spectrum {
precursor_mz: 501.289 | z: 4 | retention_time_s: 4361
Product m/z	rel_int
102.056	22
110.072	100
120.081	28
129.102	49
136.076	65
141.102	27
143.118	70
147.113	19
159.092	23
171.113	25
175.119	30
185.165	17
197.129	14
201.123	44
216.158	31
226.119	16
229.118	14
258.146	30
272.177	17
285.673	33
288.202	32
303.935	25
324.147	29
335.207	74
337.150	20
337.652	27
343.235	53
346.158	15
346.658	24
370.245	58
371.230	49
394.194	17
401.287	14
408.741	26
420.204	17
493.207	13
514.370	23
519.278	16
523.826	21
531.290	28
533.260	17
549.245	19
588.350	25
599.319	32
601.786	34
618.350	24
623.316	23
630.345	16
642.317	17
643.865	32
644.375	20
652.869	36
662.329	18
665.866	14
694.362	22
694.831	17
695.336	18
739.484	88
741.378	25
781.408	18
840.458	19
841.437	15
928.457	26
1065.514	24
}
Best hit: [Gln->pyro-Glu]-QVKPYVEEGLHPQIIIR, fairly confident
PTMs: cyclisation to pyroglutamate on the N-terminus; Calculated mass: 2001.1047 Da; Explained intensity: 32%; Cleavages seen: 9 of 16; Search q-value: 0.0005; Protein match: T-complex protein 1 subunit eta (Cct7, P80313); Residues: 107-123; Organism: Mus musculus; Observed mass: 2001.127 Da
Identified fragments: 102.06: imm E, 110.07: imm H, 136.08: imm Y, 175.12: y1+, 288.20: y2+, 370.25: y6++, 401.29: y3+, 514.37: y4+, 523.83: y9++, 588.35: y10++, 599.32: b5+, 623.32: b11-H2O++, 643.87: y11-H2O++, 652.87: y11++, 739.48: y6+

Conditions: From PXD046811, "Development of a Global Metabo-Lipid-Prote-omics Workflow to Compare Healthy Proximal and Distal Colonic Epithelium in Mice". Sample species: Mus musculus. Conditions of this sample: genotype: wild type; health: healthy. Digestion enzyme: trypsin. Recorded with HCD fragmentation (instrument: Q Exactive HF-X).